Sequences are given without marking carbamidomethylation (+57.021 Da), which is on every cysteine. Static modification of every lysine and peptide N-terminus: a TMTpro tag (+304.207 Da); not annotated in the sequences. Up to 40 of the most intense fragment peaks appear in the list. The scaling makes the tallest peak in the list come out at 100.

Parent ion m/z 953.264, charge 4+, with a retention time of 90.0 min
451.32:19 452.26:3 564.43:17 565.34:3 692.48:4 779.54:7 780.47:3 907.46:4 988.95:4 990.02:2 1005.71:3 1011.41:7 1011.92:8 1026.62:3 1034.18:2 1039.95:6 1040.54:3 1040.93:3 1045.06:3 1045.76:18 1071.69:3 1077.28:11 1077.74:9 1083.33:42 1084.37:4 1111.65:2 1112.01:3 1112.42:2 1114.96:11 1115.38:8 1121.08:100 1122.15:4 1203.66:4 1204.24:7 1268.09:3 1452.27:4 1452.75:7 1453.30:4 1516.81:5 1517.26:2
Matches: {"FSLESLGISSLQTSEHGTVQPGETIQSQIK": "good"}
Modified residues: only the fixed ones | Formula: C154[13C]14H275N39[15N]4O56 | Theoretical neutral mass: 3809.0344 Da | Explained intensity: 19% | Cleavages seen: 6 of 29 | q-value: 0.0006 | Observed mass: 3809.027 Da
Matched peaks:
y(1): 451.32
y(2): 564.43
y(2) isotope: 565.34
y(3): 692.48
y(4): 779.54
y(4) isotope: 780.47
y(5): 907.46
b(20) 2+: 1203.66
b(25) 2+: 1452.75

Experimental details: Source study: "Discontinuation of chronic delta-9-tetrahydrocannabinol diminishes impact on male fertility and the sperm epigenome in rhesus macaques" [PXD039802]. The origin of the sample is Macaca mulatta. Experimental condition: run type: fraction series; material: seminal fluid; mixed conditions: pre-THC, moderate THC, heavy THC and post-discontinuation samples plus pooled reference. Proteolysis: trypsin. Mass spectrometer used: Orbitrap Fusion. Fragments were measured at unit resolution, so match them within 0.5 m/z.